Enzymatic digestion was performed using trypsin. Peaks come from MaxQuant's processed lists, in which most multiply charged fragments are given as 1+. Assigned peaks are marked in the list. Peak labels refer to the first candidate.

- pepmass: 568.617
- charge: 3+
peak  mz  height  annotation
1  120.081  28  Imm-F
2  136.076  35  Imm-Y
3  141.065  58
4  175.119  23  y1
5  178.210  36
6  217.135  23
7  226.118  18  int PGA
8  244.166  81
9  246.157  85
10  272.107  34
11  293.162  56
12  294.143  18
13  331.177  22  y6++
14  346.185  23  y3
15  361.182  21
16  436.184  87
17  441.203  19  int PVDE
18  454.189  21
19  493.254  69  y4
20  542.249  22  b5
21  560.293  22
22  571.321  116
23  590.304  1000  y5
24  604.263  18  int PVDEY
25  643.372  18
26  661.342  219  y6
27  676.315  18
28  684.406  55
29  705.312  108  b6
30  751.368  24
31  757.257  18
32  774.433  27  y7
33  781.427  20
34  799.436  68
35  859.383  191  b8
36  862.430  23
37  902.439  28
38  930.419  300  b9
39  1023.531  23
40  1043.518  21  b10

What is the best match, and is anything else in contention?
TPVDEYPGALAPFNGR
Probability correct: 99%

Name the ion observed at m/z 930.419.
m/z 930.419 is assigned as b9, that is, the first 9 residues (TPVDEYPGA), charge 1+.